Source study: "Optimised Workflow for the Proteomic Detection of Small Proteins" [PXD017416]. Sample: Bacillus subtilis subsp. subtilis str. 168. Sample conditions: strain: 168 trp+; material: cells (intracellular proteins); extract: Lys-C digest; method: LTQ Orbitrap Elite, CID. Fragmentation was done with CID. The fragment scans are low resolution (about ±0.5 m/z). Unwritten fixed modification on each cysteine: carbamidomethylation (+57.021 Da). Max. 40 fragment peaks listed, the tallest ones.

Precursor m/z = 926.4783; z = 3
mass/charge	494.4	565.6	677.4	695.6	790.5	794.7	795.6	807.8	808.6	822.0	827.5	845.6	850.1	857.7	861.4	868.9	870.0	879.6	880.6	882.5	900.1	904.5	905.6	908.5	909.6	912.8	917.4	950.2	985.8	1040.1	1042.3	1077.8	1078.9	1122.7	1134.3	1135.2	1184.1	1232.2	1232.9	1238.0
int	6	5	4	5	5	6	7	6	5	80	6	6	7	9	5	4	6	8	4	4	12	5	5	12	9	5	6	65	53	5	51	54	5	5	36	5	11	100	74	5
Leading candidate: ADGAPVLAIAGQVSSGEVGRDYFQEIK
Estimated confidence: 90%
Error: +3.6 ppm
Bonds covered: 9 of 26
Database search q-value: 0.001
Protein match: Putative thiamine pyrophosphate-containing protein YdaP (ydaP, P96591)
Precursor neutral mass: 2776.413 Da
Stretches of unproven order: A1-A4, G11-Q12, V13-D21, Y22-K27
Identified fragments:
677.4 → b_8-H2O
695.6 → b_8
790.5 → b_9-H2O
822.0 → y_23+++
827.5 → y_6
857.7 → y_15++
879.6 → b_10
880.6 → b_10 M+1
908.5 → a_11
950.2 → y_17++
985.8 → y_18++
1042.3 → y_19++
1077.8 → y_20++
1134.3 → y_21++
1184.1 → y_22++
1232.2 → y_23++